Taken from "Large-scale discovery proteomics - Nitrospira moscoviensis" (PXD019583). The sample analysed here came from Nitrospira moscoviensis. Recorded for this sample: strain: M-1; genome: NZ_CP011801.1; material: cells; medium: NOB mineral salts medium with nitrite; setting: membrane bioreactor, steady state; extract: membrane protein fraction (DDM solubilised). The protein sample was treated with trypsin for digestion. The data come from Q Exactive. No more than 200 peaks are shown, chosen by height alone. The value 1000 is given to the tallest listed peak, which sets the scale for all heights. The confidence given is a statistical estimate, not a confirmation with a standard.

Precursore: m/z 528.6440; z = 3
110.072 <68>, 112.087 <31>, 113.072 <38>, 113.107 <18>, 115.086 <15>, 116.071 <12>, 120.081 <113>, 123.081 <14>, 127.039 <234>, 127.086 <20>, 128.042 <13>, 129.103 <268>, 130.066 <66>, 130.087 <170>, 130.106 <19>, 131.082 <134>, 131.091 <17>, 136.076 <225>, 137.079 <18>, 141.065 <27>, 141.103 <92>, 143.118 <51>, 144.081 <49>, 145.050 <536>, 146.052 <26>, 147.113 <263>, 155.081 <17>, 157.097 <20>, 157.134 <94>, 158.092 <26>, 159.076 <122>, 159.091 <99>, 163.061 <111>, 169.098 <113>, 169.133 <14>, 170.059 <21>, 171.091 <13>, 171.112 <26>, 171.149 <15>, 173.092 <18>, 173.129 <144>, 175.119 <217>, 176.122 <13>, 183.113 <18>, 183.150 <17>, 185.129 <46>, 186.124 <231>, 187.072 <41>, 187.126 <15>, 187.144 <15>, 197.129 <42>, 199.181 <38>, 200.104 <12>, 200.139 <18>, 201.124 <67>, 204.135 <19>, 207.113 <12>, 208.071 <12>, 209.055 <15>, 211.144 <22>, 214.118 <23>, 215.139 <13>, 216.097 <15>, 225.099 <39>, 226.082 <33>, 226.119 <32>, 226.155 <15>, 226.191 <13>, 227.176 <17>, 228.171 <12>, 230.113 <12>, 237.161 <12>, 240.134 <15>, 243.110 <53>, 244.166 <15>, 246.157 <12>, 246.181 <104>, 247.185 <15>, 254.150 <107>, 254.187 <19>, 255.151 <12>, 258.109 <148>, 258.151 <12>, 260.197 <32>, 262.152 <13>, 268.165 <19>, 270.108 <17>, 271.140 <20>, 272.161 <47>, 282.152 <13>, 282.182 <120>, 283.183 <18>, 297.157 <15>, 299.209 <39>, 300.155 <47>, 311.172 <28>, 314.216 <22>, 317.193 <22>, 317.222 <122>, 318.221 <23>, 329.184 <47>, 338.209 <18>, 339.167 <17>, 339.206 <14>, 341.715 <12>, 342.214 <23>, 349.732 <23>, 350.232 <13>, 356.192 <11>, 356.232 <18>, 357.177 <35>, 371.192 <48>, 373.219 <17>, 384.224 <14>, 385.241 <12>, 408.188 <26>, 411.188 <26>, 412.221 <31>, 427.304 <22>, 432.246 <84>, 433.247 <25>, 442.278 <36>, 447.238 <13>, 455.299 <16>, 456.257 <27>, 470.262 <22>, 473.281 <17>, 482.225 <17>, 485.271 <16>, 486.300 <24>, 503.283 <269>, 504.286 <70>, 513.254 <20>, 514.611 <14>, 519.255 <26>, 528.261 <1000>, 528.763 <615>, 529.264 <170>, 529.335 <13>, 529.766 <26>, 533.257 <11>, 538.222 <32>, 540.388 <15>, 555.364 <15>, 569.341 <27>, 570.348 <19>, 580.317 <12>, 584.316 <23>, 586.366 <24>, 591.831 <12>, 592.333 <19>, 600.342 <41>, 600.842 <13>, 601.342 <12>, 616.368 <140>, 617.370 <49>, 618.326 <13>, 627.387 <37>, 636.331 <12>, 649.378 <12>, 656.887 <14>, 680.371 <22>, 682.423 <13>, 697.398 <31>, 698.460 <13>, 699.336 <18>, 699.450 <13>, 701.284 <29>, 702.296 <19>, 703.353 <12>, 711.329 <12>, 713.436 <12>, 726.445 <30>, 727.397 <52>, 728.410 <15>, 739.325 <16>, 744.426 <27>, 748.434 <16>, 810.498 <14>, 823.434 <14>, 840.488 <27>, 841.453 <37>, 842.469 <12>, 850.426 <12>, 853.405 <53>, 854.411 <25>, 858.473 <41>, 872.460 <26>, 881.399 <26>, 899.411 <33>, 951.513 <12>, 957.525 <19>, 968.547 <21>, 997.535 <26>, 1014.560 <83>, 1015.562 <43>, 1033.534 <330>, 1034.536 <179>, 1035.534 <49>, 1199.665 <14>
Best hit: IIAATNRDLEQLVK
Assignment confidence: toss-up
Annotation: y1-H2O (129.103), y1 (147.113), y1-NH3 (130.087), y5 (616.368), y2 (246.181), y13-NH3++ (727.397), y5 iso1 (617.370), a2 (199.181), imm R-NH3 (112.087), b9 (968.547), y1-H2O iso1 (130.106), y1-NH3 iso1 (131.091), b2 (227.176), y2 iso1 (247.185), y4++ (244.166), y2-H2O (228.171), b9-NH3 (951.513)
Looks chimeric with: AIDAMIPIGR (2+), giving y1 (175.119), b2 (185.129), b3 (300.155), b4 (371.192), y4 (442.278), y5 (555.364), y8 (872.460)